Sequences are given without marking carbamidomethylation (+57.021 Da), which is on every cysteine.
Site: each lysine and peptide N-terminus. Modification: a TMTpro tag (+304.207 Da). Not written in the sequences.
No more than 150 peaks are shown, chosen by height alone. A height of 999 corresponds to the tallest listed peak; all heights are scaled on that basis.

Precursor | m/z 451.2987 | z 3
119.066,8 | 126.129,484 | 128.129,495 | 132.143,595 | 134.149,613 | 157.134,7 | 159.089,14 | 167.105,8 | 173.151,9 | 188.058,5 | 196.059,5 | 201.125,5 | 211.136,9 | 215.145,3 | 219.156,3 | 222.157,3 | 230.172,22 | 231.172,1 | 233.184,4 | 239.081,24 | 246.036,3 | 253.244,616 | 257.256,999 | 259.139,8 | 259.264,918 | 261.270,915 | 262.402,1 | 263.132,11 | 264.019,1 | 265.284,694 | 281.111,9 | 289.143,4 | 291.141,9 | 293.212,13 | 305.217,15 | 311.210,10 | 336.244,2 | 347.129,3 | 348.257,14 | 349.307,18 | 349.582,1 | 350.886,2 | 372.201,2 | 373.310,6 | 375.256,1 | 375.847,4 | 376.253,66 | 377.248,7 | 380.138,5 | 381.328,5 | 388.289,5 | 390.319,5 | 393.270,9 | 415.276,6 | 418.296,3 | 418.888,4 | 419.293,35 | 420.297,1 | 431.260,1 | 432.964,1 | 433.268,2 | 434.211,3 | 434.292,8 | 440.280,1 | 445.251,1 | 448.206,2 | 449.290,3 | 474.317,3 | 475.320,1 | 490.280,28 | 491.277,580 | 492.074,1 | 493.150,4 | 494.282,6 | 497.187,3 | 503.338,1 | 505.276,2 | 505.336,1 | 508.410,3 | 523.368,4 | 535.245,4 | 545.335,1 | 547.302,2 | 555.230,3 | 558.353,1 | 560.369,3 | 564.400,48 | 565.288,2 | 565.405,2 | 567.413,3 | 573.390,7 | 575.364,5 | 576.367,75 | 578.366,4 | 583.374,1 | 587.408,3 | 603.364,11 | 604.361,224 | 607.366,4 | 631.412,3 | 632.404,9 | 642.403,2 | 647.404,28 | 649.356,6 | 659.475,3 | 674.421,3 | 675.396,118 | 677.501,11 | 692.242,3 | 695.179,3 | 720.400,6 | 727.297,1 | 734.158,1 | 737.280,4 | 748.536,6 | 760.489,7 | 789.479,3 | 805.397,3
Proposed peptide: ADIALIK [95%]
Modifications: only the fixed ones; Calculated monoisotopic mass: 1350.8732 Da; Explained intensity: 42%; Cleavages seen: 5 of 6; Measured neutral mass: 1350.874 Da; Stretches of unproven order: I6-K7
Marked peaks: 564.400 (y2), 677.501 (y3), 748.536 (y4), 376.253 (b1), 491.277 (b2), 604.361 (b3), 675.396 (b4), 434.292 (y1-NH3), 659.475 (y3-H2O), 348.257 (a1), 576.367 (a3), 647.404 (a4), 126.129 (reporter), 128.129 (reporter), 132.143 (reporter), 134.149 (reporter), 565.405 (y2 isotope)

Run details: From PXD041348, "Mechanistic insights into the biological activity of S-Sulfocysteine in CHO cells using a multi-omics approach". The analysed material came from Cricetulus griseus. Recorded for this sample: run type: fraction series; strain: CHO-K1 GS; material: cells; extract: tryptic peptides, high pH reversed-phase fraction; fraction: fraction 3. Proteolysis: trypsin. MS used: timsTOF Pro.